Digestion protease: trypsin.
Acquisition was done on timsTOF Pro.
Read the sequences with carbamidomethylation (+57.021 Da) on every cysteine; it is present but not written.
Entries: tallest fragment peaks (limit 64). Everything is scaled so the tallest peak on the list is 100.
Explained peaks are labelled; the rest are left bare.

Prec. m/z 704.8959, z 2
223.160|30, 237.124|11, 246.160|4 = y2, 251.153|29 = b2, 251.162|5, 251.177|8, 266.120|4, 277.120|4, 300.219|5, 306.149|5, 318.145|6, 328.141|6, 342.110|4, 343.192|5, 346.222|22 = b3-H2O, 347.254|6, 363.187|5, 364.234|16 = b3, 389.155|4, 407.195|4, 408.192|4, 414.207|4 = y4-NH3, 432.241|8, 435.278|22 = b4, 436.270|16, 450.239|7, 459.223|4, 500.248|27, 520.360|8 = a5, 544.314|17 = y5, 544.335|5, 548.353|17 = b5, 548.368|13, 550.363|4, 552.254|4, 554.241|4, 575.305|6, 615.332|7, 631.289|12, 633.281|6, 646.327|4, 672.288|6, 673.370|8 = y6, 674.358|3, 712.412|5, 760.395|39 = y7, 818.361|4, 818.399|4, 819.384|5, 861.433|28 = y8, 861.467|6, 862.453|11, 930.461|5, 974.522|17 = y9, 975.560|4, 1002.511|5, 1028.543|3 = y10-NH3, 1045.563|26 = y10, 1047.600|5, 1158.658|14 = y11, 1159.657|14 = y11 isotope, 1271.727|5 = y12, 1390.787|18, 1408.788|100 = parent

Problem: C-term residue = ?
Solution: R, that is, arginine.

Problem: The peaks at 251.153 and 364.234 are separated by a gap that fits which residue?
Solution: Here the gap is 113.081, a match for leucine or isoleucine (L/I) with its residue mass of 113.084.

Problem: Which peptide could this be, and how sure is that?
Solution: HLLALTSELANAR
Chance of being right: 99%

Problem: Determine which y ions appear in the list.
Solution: y2, y5, y6, y7, y8, y9, y10, y11 and y12.

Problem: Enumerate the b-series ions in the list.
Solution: b2, b3, b4 and b5.

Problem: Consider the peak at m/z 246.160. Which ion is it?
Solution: You are looking at y2 at m/z 246.160, which corresponds to the last 2 residues (AR), charge 1+.